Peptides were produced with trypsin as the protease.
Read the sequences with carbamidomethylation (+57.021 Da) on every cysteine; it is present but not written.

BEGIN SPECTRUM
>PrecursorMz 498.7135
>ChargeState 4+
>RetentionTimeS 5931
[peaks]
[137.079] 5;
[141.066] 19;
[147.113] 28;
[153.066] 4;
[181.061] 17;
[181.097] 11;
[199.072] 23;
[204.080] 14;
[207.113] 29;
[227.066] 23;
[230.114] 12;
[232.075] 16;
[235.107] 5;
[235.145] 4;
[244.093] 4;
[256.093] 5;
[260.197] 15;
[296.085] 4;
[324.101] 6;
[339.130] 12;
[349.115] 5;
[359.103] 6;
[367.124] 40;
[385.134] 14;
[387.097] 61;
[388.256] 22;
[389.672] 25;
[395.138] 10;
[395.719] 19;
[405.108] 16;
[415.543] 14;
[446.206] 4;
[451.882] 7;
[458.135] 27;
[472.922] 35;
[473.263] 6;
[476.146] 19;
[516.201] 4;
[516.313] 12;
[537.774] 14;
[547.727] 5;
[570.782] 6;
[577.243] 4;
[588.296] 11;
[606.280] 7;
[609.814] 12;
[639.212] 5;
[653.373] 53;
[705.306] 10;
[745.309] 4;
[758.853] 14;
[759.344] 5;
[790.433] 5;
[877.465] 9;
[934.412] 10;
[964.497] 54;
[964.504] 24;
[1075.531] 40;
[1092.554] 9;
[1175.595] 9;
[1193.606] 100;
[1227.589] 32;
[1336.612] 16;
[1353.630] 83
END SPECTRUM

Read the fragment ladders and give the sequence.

The precursor sits at m/z 498.7135 with charge 4+, so the neutral mass is 1990.825 Da.

Reading from the C-terminal end, the y series starts at water plus a proton (19.018):
y1 147.113: +128.095 = K
y2 260.197: +113.084 = L/I
y? 388.256: +128.059 = a mass that would fit Q, or A + G
y? 516.313: +128.057 = Q
y? 653.373: +137.060 = H
y? 790.433: +137.060 = H
y? 877.465: +87.032 = S
y? 964.497: +87.032 = S
y? 1092.554: +128.057 = Q
y? 1193.606: +101.052 = T
y? 1353.630: +160.024 = C(+57.02)
From the last y ion to the whole peptide (MH+): 638.20 = residues not identified by this step

Start at 1.007 (a proton) and follow the b series from the N-terminus:
b? 405.108: +404.101 = residues not identified by this step
b? 476.146: +71.038 = A
b? 639.212: +163.066 = Y

The steps fix (404.101 Da)AYCTQSSHHQ(128.059 Da)LK, where a mass stands for residues that they leave open. L stands for leucine or isoleucine, which have the same mass.

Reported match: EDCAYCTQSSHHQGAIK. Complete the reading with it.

EDC(+57.02) accounts for the 404.101 gap (calc. 404.100).
GA accounts for the 128.059 gap (calc. 128.059).
Calculated mass 1990.826 Da; observed 1990.825 Da.

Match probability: 99%
Ions assigned: y1 (147.113); int CA-CO (204.080); int AY-CO (207.113); b2-H2O (227.066); int TQ (230.114); int CA (232.075); int AY (235.107); y2 (260.197); int YC (324.101); b3-H2O (387.097); y4 (388.256); int CAY (395.138); y7++ (395.719); b3 (405.108); y12+++ (451.882); b4-H2O (458.135); b4 (476.146); y5 (516.313); y10-H2O++ (537.774); y11-H2O++ (588.296); b5 (639.212); y6 (653.373); y13++ (758.853); y7 (790.433); y8 (877.465); y9 (964.497); y10-NH3 (1075.531); y10 (1092.554); y11-H2O (1175.595); y11 (1193.606); y12-NH3 (1336.612); y12 (1353.630)